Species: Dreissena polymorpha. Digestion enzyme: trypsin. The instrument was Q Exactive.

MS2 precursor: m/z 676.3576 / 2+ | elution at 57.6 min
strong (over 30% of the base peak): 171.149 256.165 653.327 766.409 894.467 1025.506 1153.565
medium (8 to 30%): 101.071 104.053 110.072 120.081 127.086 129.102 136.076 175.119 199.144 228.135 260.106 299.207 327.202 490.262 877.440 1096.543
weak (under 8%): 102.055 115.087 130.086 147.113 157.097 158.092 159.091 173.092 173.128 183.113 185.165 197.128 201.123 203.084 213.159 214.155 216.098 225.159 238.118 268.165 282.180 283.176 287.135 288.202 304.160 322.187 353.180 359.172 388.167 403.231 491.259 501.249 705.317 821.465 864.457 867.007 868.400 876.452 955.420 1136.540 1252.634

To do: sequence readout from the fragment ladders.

The 2+ precursor ion, m/z 676.3576, has neutral mass 1350.701 Da.

y ladder, starting at 19.018 for water plus a proton, read from the C-terminus:
y1 175.119: +156.101 = R
y2 304.160: +129.041 = E
y3 403.231: +99.071 = V
y4 490.262: +87.031 = S
y5 653.327: +163.065 = Y
y6 766.409: +113.082 = L/I
y7 894.467: +128.058 = Q
y8 1025.506: +131.039 = M
y9 1096.543: +71.037 = A
y10 1153.565: +57.022 = G
y11 1252.634: +99.069 = V
Subtract the last y ion from the whole peptide (MH+): 99.07 = V

Start at 1.007 (a proton) and follow the b series from the N-terminus:
b2 199.144: +198.137 = maybe V + V
b3 256.165: +57.021 = G
b4 327.202: +71.037 = A

The match is VVGAMQLYSVER (calculated mass 1350.697 Da). Caveat: nothing in these steps tells L from I.

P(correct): 99%
Fragment matches: 101.071 imm. Q | 102.055 imm. E | 104.053 imm. M | 129.102 internal-VG-CO | 136.076 imm. Y | 157.097 internal-VG | 158.092 y1-NH3 | 171.149 a2 | 175.119 y1 | 199.144 b2 | 203.084 internal-AM | 228.135 internal-VGA | 256.165 b3 | 260.106 internal-MQ | 287.135 y2-NH3 | 299.207 a4 | 304.160 y2 | 327.202 b4 | 359.172 internal-VGAM | 388.167 internal-GAMQ | 403.231 y3 | 490.262 y4 | 653.327 y5 | 766.409 y6 | 876.452 y7-H2O | 877.440 y7-NH3 | 894.467 y7 | 1025.506 y8 | 1096.543 y9 | 1136.540 y10-NH3 | 1153.565 y10 | 1252.634 y11